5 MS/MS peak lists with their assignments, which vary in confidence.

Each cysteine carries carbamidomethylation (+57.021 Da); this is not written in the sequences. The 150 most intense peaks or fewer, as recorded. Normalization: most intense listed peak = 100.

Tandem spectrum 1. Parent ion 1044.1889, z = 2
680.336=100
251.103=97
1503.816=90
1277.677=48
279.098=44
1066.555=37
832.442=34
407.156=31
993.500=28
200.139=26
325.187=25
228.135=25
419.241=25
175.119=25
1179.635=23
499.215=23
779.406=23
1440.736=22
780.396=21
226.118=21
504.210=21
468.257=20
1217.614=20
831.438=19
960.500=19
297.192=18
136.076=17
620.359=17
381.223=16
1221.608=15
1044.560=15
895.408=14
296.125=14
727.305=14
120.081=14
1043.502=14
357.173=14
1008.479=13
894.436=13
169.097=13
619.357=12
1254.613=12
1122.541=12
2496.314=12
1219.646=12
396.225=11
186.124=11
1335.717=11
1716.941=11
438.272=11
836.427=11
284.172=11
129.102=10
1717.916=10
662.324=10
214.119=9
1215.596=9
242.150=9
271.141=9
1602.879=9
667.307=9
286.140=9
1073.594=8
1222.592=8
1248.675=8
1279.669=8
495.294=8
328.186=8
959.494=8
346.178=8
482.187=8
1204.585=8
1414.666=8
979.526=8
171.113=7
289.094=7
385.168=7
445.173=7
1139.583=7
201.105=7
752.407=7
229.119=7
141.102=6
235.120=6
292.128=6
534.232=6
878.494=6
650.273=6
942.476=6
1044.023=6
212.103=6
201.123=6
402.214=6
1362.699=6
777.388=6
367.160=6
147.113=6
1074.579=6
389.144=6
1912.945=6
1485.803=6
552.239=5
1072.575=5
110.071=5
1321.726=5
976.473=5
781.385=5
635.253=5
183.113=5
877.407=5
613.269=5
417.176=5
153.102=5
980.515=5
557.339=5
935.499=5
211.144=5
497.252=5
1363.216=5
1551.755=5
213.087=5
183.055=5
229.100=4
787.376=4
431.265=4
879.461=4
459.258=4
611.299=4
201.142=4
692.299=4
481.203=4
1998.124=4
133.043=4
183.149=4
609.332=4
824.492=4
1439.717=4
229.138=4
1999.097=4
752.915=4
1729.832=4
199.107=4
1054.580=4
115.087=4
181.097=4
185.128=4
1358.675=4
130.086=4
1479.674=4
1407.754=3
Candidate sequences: not identified

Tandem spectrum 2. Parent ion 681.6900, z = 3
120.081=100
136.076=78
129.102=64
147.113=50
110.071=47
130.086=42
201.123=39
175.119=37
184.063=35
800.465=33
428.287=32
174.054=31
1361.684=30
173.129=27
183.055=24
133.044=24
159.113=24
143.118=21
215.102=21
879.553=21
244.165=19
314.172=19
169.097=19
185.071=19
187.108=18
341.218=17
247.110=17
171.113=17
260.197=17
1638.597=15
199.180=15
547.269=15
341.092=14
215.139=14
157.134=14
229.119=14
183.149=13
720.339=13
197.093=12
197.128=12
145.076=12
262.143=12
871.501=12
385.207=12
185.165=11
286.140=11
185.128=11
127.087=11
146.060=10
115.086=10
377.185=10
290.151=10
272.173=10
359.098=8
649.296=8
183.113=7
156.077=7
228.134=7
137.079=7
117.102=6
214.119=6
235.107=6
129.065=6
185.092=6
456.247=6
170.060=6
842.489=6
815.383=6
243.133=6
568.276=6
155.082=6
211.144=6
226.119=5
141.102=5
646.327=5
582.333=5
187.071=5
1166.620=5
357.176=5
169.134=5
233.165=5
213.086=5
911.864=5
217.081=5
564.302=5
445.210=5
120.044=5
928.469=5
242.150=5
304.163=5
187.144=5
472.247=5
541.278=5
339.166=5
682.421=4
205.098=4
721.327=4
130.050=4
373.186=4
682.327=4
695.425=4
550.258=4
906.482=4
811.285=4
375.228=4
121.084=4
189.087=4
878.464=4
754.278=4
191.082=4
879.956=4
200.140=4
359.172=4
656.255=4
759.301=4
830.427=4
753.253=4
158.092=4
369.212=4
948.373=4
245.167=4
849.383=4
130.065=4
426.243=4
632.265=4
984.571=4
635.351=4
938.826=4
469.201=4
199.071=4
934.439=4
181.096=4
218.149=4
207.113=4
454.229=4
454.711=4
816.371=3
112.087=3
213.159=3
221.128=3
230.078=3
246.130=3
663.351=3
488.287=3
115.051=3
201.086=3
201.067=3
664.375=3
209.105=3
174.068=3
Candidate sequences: none found

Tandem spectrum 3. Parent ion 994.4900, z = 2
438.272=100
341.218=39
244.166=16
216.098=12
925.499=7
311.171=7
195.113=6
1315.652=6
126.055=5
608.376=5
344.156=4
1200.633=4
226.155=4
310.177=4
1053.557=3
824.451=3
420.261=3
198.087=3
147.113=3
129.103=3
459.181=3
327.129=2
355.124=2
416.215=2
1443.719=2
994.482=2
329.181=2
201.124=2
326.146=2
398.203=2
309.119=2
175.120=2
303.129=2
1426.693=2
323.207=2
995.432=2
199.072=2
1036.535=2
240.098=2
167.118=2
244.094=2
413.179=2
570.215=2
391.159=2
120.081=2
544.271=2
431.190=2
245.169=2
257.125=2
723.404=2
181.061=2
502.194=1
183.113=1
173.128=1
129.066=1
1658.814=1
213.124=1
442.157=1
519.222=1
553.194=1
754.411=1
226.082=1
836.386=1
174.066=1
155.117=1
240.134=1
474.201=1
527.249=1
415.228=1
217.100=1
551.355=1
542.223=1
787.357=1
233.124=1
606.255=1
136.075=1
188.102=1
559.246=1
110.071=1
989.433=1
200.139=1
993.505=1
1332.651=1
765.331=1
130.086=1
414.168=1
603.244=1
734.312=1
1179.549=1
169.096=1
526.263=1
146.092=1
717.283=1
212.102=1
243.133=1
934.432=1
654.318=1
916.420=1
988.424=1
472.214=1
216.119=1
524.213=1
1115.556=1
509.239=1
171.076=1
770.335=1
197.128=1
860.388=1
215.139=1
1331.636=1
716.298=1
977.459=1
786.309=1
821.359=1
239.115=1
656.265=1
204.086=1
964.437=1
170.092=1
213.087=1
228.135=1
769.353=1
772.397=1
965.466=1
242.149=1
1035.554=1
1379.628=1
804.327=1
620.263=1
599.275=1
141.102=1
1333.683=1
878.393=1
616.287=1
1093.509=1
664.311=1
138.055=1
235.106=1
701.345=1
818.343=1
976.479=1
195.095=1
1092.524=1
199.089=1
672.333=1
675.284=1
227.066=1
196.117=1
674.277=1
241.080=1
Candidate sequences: no peptide assigned

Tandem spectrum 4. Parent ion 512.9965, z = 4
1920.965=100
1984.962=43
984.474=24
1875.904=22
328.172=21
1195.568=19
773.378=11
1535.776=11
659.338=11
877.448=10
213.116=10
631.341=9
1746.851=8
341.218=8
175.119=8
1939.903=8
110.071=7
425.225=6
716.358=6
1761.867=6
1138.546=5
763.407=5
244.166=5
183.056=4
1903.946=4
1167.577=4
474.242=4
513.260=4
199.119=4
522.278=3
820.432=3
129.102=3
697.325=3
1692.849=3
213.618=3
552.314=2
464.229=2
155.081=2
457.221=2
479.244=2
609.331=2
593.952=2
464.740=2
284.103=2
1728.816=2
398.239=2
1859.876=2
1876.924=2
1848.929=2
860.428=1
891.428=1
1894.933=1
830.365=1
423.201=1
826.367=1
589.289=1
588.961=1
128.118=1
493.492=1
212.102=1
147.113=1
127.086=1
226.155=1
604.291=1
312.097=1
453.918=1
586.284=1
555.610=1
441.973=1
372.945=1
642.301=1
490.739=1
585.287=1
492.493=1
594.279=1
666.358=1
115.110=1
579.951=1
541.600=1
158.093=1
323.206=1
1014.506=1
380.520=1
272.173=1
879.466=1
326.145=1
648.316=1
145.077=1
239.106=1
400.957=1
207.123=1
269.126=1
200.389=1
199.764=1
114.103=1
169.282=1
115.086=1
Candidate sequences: not identified

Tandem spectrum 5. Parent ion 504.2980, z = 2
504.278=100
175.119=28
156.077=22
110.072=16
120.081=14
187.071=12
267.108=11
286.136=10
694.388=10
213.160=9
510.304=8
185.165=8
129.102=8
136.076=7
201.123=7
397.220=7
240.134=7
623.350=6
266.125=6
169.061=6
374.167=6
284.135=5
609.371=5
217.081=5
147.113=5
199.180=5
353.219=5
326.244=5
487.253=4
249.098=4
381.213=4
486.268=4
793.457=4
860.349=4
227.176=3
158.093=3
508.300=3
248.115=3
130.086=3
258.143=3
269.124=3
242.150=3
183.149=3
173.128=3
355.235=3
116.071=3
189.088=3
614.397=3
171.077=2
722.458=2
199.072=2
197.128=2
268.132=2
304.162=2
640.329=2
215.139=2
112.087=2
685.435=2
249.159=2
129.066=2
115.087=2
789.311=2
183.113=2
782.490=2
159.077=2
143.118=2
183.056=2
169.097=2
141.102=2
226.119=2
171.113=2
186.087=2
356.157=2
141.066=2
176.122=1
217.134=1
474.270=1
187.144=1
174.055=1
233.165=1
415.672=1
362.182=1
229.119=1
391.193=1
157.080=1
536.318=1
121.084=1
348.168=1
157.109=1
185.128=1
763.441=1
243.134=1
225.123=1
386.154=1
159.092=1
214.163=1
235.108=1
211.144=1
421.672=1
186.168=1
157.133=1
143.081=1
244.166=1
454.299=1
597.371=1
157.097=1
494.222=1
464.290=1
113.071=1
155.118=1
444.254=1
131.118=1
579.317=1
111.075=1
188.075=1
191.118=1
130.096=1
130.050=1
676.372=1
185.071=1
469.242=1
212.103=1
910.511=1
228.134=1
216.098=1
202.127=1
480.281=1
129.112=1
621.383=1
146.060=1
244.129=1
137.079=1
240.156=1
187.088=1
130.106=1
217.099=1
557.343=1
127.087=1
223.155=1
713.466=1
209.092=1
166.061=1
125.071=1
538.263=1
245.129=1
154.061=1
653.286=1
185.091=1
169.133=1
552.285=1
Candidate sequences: no peptide assigned

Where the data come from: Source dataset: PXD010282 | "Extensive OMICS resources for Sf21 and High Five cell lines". The study covers Spodoptera frugiperda and Trichoplusia ni. enzyme=trypsin. The peak lists were processed by MaxQuant, which moves fragments of known charge to their 1+ m/z.